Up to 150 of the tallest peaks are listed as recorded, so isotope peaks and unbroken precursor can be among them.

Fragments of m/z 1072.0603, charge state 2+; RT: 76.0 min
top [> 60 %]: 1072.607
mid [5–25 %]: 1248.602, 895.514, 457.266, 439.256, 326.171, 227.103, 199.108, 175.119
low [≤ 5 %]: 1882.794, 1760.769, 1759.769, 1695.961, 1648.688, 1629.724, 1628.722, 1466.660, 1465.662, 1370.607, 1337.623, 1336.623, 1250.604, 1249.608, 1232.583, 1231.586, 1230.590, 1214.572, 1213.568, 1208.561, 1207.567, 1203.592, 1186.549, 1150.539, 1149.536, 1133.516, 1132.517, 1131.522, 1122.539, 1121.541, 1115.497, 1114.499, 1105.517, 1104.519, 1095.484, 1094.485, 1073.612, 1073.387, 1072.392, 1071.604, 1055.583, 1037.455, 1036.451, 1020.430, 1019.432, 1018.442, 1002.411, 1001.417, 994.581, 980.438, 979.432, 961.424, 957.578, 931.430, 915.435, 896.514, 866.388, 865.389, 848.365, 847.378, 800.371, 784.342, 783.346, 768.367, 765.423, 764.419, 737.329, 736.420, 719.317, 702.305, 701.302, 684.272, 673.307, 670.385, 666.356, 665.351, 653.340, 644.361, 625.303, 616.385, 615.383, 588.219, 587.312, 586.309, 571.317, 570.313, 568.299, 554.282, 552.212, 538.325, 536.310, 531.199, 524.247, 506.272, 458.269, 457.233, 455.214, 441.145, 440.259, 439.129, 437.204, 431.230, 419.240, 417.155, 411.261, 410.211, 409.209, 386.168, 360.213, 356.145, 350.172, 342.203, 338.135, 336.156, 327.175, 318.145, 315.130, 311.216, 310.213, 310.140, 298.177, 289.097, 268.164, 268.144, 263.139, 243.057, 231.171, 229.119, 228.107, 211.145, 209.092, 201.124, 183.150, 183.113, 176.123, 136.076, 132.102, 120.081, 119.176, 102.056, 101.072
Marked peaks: y1 +L at 132.102; y2 +V at 231.171; y3 +E at 360.213; y4 +P at 457.266; y5 +E at 586.309; y8 +PIV at 895.514; y9 +V at 994.581; b3 +YAT at 336.156; b6 +IC(cam)Q at 737.329; b7 +Q at 865.389; b8 +N at 979.432; b9 +G at 1036.451; b10 +I at 1149.536; b11 +V at 1248.602; y3-H2O at 342.203; y4-H2O at 439.256; y5-H2O at 568.299; b3-H2O at 318.145; b4-H2O at 431.230; b6-H2O at 719.317; b7-H2O at 847.378; b7-NH3 at 848.365; b8-H2O at 961.424; b9-H2O at 1018.442; b9-NH3 at 1019.432; b10-H2O at 1131.522; b10-NH3 at 1132.517; b11-H2O at 1230.590; b11-NH3 at 1231.586; a10 at 1121.541; IVP internal at 310.213; VEP internal at 326.171; EPE-H2O internal at 338.135; EPE internal at 356.145; C(cam)QQ internal at 417.155; VEPE internal at 455.214; C(cam)QQN internal at 531.199; PIVEP internal at 536.310; PIVEPE internal at 665.351; imm. Q at 101.072; imm. E at 102.056; imm. Y at 136.076; IVP internal 13C at 311.216; VEP internal 13C at 327.175; y4-H2O 13C at 440.259; y4 13C at 458.269; y5 13C at 587.312; PIVEPE internal 13C at 666.356; b7 13C at 866.388; y8 13C at 896.514; b8 13C at 980.438; b9-NH3 13C at 1020.430; b9 13C at 1037.455; a10 13C at 1122.539; b10-NH3 13C at 1133.516; b10 13C at 1150.539; b11-NH3 13C at 1232.583; b11 13C at 1249.608; b11 13C2 at 1250.604
Best hit: YATIC(cam)QQNGIVPIVEPEVL
Estimated probability: 99%
Mods: carbamidomethylation on C5 | Theoretical neutral mass: 2142.1031 Da | Source protein: Fructose-bisphosphate aldolase (LOC116288771, A0A6P8H7K2)

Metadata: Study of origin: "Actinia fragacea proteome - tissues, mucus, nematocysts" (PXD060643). The sample derives from Actinia fragacea. Enzyme used for proteolysis: trypsin. The spectra come from Q Exactive HF, and fragmentation was by HCD.